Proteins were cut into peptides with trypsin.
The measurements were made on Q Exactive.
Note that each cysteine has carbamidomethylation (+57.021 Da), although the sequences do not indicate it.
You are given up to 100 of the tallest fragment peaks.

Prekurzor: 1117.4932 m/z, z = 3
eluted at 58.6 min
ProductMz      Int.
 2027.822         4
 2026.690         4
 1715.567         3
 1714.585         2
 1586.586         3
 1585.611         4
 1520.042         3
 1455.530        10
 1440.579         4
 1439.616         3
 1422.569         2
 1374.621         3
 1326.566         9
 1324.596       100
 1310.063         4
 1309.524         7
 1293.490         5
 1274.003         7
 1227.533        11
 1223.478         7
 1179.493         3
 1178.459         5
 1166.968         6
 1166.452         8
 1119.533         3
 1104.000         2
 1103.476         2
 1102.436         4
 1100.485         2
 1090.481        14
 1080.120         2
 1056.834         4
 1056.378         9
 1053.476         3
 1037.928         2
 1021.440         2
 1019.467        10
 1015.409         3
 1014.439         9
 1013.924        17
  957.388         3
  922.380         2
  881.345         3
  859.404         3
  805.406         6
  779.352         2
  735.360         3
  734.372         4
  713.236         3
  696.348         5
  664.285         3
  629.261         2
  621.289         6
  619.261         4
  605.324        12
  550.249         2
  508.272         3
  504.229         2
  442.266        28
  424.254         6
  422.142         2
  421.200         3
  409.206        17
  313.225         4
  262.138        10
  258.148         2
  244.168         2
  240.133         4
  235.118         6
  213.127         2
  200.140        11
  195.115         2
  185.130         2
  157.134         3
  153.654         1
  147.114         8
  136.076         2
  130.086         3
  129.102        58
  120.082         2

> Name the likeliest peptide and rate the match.
LAKEYEATLEECCAKDDPHACYSTVFDK, 99%

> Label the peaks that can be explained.
y11 1324.596, y1-H2O 129.102, b4 442.266, y3 409.206, b17^2 1013.924, y9 1090.481, b5 605.324, int AK 200.140, y10 1227.533, y2 262.138, y8 1019.467, y19^2 1166.452, y1 147.114, b4-H2O 424.254, b7 805.406, int PH 235.118, y6 696.348, b3 313.225, b6 734.372, y4 508.272, y12 1439.616, y7 859.404, y16^2 957.388, b18-H2O^2 1053.476, y1-NH3 130.086, a2 157.134, y7-H2O^2 421.200, b2 185.130, b4-NH3^2 213.127, y12-NH3 1422.569, Imm-Y 136.076, Imm-F 120.082, int KEYE 550.249

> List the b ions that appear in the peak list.
b2, b3, b4, b5, b6, b7 and b17.

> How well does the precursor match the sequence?
The error is 0.0 ppm relative to the theoretical m/z of 1117.4932.